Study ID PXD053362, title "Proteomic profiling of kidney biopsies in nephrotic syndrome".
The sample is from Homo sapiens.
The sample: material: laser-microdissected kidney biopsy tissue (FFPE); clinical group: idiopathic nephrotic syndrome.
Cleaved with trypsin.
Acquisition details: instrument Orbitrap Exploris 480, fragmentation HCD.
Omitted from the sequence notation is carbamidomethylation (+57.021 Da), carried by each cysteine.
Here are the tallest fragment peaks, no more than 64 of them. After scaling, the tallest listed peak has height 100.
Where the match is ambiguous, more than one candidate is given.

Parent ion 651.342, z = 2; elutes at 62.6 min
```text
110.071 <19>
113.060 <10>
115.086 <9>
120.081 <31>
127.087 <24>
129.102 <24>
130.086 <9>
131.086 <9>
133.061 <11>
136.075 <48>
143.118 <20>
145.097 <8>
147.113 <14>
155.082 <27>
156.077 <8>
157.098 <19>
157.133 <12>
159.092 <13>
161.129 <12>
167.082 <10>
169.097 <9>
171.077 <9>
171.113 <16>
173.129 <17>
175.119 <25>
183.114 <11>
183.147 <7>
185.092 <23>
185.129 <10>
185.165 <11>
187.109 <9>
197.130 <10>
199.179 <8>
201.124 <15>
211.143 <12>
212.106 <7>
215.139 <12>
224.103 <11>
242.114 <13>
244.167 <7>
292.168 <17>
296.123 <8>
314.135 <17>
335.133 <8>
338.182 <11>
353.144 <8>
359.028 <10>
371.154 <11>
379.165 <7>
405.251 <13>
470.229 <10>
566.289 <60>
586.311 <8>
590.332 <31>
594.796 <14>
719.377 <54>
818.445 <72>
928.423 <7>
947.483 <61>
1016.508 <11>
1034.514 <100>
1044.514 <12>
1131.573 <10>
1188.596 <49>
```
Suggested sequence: no peptide assigned
Neutral mass: 1300.669 Da